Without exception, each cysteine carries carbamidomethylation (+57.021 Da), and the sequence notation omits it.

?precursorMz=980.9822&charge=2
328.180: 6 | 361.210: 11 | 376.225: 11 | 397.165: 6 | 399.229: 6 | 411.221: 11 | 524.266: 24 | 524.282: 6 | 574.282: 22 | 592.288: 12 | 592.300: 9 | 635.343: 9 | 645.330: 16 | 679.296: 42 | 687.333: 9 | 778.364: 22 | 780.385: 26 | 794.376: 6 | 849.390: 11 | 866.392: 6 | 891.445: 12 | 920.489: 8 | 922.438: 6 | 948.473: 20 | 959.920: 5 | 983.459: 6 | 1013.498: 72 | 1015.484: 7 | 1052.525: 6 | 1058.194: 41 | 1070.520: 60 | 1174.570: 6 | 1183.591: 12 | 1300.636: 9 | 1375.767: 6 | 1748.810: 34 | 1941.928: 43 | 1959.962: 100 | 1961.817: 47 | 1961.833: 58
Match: VIYSEADLGPQTYYVDK
Estimated probability: 99%
Calculated monoisotopic mass: 1959.9466 Da | Precursor mass error: +1.7 ppm | Intensity explained: 35% | Bond coverage: 8 of 16 | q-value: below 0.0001 | Observed mass: 1959.950 Da | Order not shown by the fragments: V1-I2, S4-E5, A6-D7, P10-T12, V15-K17
Explained peaks:
361.210 y3
687.333 y5
1013.498 y8
1070.520 y9
1748.810 y15
376.225 b3
592.300 b5
778.364 b7
891.445 b8
948.473 b9
866.392 y15-NH3 2+
922.438 y16-H2O 2+
645.330 b6-H2O

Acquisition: The sample originates from Flavobacterium johnsoniae. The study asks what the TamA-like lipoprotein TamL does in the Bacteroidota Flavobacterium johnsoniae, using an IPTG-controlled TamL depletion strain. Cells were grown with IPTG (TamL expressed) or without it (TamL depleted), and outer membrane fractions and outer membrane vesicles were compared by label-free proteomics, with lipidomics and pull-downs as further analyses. Sample details: medium: CYE medium. The proteins underwent trypsin digestion. The mass spectrometer was timsTOF Pro.